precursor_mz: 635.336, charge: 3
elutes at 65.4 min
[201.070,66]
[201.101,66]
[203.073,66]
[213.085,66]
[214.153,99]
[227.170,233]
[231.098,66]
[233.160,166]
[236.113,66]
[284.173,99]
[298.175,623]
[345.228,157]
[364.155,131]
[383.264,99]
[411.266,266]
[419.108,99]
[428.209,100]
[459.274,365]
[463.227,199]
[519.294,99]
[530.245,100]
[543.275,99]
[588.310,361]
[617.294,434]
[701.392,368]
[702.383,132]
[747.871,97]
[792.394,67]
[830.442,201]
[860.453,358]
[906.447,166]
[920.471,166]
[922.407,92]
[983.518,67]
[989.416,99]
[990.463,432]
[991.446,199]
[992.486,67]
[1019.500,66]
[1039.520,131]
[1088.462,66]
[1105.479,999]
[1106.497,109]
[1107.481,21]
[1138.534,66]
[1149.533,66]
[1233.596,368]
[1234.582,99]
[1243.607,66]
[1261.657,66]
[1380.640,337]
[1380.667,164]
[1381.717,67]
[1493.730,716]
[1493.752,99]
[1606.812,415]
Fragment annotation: 345.228 y3, 459.274 y4, 588.310 y5, 701.392 y6, 830.442 y7, 990.463 y8, 1105.479 y9, 1233.596 y10, 617.294 y10++, 1380.667 y11, 1493.752 y12, 1606.812 y13, 860.453 y14++, 298.175 b3, 411.266 b4, 1088.462 y9-NH3, 383.264 a4
Assignment: SPLIIFKDC[+57.0215]ELENAVR
How sure: very strong
Modified residues: carbamidomethylation on C9
Monoisotopic mass: 1902.9873 Da
Matched intensity: 55%
Bond coverage: 12 of 15
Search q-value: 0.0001
From protein: Aldehyde dehydrogenase 9 family, member A1a, tandem duplicate 1 (aldh9a1a.1, A0A8C7TT42)
Organism: Oncorhynchus mykiss
Residues whose order the peaks leave open: S1-P2, A14-R16

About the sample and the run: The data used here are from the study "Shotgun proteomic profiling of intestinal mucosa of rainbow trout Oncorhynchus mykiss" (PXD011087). This sample is of Oncorhynchus mykiss origin. Posterior intestinal mucosa scraped, pooled from 3 fish, lysed in urea/thiourea/CHAPS buffer, FASP digestion with trypsin/Lys-C, iRT peptides spiked; microflow C18 LC on TripleTOF 5600+, information-dependent acquisition (Top-40) for library, SWATH for quantification. The sample: material: posterior intestinal mucosa; treatment: mock exposure (sterile tryptic soya broth); time: 3 days post exposure; extract: FASP tryptic digest. Proteolytic enzyme: trypsin. Acquired on TripleTOF 5600.